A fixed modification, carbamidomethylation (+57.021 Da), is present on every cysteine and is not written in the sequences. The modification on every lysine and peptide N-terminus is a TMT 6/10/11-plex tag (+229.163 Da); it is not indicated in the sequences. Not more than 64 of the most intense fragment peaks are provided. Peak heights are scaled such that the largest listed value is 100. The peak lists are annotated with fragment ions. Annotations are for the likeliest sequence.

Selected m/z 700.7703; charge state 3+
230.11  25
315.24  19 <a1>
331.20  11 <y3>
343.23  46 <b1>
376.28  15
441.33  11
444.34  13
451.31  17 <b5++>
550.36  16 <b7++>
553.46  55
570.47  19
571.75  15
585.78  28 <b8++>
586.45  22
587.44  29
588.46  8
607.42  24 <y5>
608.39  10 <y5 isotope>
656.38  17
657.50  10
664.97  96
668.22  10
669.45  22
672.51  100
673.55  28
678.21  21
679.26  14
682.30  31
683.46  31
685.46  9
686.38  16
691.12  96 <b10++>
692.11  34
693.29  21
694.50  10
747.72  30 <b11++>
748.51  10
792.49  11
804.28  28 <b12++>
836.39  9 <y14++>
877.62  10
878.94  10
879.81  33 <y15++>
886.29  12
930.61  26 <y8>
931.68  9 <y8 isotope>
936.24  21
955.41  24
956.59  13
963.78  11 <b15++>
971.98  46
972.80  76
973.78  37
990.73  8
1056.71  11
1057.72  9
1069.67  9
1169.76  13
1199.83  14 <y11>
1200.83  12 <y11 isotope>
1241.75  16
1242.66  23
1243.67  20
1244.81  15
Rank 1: LSGGKPTAPLLLYVGR (0.99)
PTMs: only the fixed ones
Elemental formula: C92[13C]8H168N22[15N]2O24
Monoisotopic mass: 2099.2872 Da
Error: +0.9 ppm
Share of listed intensity explained: 29%
Bond coverage: 10 of 15
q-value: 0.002
Protein: SqdX (sqdX, Q9R6U1)
Location: 192-207
Observed mass: 2099.289 Da

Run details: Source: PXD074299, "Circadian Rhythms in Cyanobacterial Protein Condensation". This sample is of Synechococcus elongatus PCC 7942 = FACHB-805 origin. Experimental condition: strain: PCC 7942; time: dusk; extract: insoluble pellet fraction. Protease for the digest: trypsin. Data were collected with CID fragmentation on Orbitrap Fusion Lumos. The fragment scans are low resolution (about ±0.5 m/z).